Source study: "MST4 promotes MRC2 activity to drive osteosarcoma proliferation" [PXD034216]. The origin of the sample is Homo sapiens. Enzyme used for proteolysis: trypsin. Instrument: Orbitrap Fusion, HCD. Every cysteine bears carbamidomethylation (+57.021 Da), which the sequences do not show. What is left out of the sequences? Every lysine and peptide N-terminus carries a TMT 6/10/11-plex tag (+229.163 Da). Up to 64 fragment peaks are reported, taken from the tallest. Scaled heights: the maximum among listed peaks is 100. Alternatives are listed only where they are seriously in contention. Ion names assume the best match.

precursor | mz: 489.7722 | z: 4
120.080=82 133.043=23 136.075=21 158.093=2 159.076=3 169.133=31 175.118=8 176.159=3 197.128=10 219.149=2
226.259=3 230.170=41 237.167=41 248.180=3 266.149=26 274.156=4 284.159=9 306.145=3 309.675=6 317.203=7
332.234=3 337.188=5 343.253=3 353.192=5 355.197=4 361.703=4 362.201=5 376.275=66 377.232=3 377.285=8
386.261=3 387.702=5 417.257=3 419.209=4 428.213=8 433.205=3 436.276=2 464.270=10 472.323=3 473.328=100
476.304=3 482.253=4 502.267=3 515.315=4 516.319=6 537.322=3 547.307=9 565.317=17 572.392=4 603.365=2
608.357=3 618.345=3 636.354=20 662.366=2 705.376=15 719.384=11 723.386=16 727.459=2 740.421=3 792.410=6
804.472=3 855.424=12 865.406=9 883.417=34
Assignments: 376.275 y1 +K, 473.328 y2 +P, 237.167 y2++, 572.392 y3 +V, 317.203 b1 +S, 464.270 b2 +F, 565.317 b3 +T, 636.354 b4 +A, 723.386 b5 +S, 883.417 b6 +C, 547.307 b3-H2O, 618.345 b4-H2O, 705.376 b5-H2O, 865.406 b6-H2O, 436.276 a2, 608.357 a4, 855.424 a6, 159.076 int(AS), 169.133 int(PV-CO), 197.128 int(PV), 266.149 int(PVS-H2O), 284.159 int(PVS), 306.145 int(SAF), 355.197 int(PVSA), 502.267 int(PVSAF), 120.080 F immonium, 133.043 C(cam) immonium, 230.170 whole tag
Leading candidate: SFTASCPVSAFVPK
Confidence in the match: very strong, 99%
Alternatives: -
PTMs: only the fixed ones | Chemical formula: C84[13C]8H144N18[15N]2O24S | Theoretical neutral mass: 1955.0592 Da | Error: +0.2 ppm | Matched intensity: 78% | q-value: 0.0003 | Organism: Homo sapiens | Observed mass: 1955.060 Da | Order not shown by the fragments: P7-F11